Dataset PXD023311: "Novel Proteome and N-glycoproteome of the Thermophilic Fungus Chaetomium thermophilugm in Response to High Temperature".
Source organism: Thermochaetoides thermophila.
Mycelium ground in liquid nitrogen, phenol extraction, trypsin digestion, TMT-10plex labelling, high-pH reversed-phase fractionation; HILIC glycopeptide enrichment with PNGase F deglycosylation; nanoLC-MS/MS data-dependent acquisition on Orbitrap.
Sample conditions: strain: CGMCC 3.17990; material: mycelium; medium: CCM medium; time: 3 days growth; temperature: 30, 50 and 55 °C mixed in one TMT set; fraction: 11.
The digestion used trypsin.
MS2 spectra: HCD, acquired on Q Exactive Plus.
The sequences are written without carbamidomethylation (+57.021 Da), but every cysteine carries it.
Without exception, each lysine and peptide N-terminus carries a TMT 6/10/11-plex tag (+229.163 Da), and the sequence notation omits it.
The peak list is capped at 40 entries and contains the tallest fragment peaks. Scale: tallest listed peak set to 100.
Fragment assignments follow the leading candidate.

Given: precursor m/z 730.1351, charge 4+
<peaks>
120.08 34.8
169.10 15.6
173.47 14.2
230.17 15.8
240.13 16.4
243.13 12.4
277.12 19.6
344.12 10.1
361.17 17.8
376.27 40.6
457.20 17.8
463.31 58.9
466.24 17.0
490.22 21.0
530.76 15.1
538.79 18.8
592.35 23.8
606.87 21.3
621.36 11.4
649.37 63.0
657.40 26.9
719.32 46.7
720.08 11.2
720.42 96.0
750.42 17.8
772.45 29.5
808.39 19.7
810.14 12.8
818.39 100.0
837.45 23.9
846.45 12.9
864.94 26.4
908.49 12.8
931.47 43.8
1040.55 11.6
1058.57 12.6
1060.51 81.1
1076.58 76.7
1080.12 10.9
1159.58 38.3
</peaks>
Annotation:
m/z 169.10: int(PA)
m/z 230.17: cleaved tag
m/z 240.13: int(PAA)
m/z 243.13: int(LE)
m/z 344.12: int(DNN)
m/z 376.27: y1
m/z 457.20: int(LDNN)
m/z 463.31: y2
m/z 538.79: y9 2+
m/z 592.35: y3
m/z 649.37: y4
m/z 719.32: b4
m/z 750.42: y5
m/z 818.39: b5
m/z 837.45: y6
m/z 908.49: y7
m/z 931.47: b6
m/z 1058.57: y9-H2O
m/z 1060.51: b7
m/z 1076.58: y9
m/z 1159.58: b8
Sequences that fit:
#1 VCN(deam)DVLEVLDNNLIPAASTGESK - 95%
Modified residues: deamidation on N3; Precursor error: -1.5 ppm; Explained intensity: 63%; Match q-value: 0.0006; From protein: 14-3-3 domain-containing protein (CTHT_0054160, G0SBN0); Protein positions: 97-119; Protein's organism: Chaetomium thermophilum